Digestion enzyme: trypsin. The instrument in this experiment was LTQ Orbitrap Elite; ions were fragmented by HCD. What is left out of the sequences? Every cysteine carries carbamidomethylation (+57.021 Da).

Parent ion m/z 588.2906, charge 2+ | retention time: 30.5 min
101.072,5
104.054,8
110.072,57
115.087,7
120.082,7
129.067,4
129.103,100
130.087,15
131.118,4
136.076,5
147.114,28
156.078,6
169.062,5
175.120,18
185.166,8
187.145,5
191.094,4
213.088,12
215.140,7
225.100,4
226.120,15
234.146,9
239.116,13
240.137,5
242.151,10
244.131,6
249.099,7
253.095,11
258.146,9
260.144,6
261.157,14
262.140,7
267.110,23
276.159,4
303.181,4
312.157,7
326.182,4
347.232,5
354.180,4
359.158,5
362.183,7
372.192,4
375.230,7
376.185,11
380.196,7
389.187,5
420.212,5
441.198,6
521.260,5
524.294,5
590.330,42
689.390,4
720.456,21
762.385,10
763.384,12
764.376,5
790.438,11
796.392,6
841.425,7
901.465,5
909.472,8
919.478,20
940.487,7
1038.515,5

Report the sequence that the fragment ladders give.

The precursor appears at m/z 588.2906 with charge 2+; its neutral mass is 1174.567 Da.

Start at 19.018 (water plus a proton) and follow the y series from the C-terminus:
y1 147.114: +128.096 = K
y2 262.140: +115.026 = D
y4 420.212: +158.072 = possibly A + S, or G + T (order not shown)
y5 521.260: +101.048 = T
y7 796.392: +275.132 = possibly F + Q, or K + M(+15.99) (order not shown)
y8 909.472: +113.080 = L/I
y9 1038.515: +129.043 = E
How far from the last y ion to MH+? 137.06 = H

For the b series, read from the N-terminus and start from a proton (1.007):
b2 267.110: +266.103 = possibly E + H (order not shown)
b3 380.196: +113.086 = L/I

The steps fix HEL[gap 275.132]T[gap 158.072]DK, where a mass stands for residues that they leave open. Mass does not tell L from I, so L stands for either.

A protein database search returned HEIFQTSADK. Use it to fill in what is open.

275.132 Da is FQ, whose residues add up to 275.127.
158.072 Da is SA, whose residues add up to 158.069.
Its calculated mass is 1174.562 Da, and the precursor gives 1174.567.

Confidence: 99%
Fragment matches:
y1-H2O	129.10
immonium H	110.07
y1	147.11
b2	267.11
y1-NH3	130.09
a2	239.12
y8	909.47
b2-H2O	249.10
b3	380.20
y2	262.14
immonium F	120.08
b3-H2O	362.18
y7	796.39
y2-H2O	244.13
y9	1038.52
immonium Q	101.07
y5	521.26
y4	420.21